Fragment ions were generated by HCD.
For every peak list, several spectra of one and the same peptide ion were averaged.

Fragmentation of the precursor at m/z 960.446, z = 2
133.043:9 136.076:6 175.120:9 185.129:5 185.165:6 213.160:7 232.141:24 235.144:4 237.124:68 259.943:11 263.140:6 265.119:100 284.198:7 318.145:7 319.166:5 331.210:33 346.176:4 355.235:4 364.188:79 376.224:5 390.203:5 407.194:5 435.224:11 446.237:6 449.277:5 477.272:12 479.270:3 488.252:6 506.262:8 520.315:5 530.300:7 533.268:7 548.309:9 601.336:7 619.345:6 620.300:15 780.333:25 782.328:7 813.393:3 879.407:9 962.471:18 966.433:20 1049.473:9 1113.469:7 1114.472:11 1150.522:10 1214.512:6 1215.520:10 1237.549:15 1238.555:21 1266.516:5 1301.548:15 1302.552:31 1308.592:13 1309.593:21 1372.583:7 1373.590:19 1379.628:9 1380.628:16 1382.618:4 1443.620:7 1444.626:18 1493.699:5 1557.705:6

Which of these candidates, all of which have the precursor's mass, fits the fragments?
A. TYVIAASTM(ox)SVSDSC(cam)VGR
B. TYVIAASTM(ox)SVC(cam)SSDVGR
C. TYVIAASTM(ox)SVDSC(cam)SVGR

Pick B, TYVIAASTM(ox)SVC(cam)SSDVGR.

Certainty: 99%
Peak annotations: 133.043 = Imm-C(cam); 136.076 = Imm-Y; 175.120 = y1; 185.129 = internal IA; 185.165 = internal VI-28; 213.160 = internal VI; 232.141 = y2; 235.144 = internal YV-28; 237.124 = a2; 263.140 = internal YV; 265.119 = b2; 284.198 = internal VIA; 331.210 = y3; 346.176 = b3-18; 355.235 = internal VIAA; 364.188 = b3; 376.224 = internal YVI; 446.237 = y4; 449.277 = a4; 477.272 = b4; 520.315 = a5; 530.300 = b5-18; 533.268 = y5; 548.309 = b5; 601.336 = b6-18; 619.345 = b6; 620.300 = y6; 780.333 = y7; 879.407 = y8; 966.433 = y9; 1049.473 = y10-64; 1113.469 = y10; 1150.522 = y11-64; 1214.512 = y11; 1237.549 = y12-64; 1238.555 = y12-64 13C; 1301.548 = y12; 1308.592 = y13-64; 1309.593 = y13-64 13C; 1372.583 = y13; 1379.628 = y14-64; 1380.628 = y14-64 13C; 1443.620 = y14